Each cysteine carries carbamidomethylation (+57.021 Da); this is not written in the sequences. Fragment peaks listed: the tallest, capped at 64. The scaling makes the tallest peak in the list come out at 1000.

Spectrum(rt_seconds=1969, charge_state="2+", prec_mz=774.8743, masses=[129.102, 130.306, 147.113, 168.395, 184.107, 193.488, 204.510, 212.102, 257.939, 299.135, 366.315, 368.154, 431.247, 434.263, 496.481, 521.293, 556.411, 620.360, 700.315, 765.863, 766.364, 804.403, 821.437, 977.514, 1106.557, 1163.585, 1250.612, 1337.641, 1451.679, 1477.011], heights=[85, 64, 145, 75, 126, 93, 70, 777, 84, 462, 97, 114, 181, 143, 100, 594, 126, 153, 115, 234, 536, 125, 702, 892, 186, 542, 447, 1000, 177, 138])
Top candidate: PNSSGEGVNSVSSSIK, almost certain, 99%
Formula: C62H105N19O27
Error: -5.6 ppm
Source protein: Transformation/transcription domain-associated protein (TRRAP, Q9Y4A5)
Species: Homo sapiens
Observed mass: 1547.734 Da
Residues whose order the peaks leave open: G7-V8, N9-S10, S13-I15
Labelled peaks: {"y1 +K": 147.113, "y4 +SSI": 434.263, "y5 +S": 521.293, "y6 +V": 620.360, "y8 +NS": 821.437, "y10 +GV": 977.514, "y11 +E": 1106.557, "y12 +G": 1163.585, "y13 +S": 1250.612, "y14 +S": 1337.641, "y15 +N": 1451.679, "b2 +PN": 212.102, "b3 +S": 299.135, "y1-H2O": 129.102, "y8-NH3": 804.403, "b4-H2O": 368.154, "a2": 184.107, "precursor-H2O++": 765.863, "precursor-NH3++": 766.364}

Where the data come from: In terms of species, the sample is from Homo sapiens. Fragmentation was done with HCD.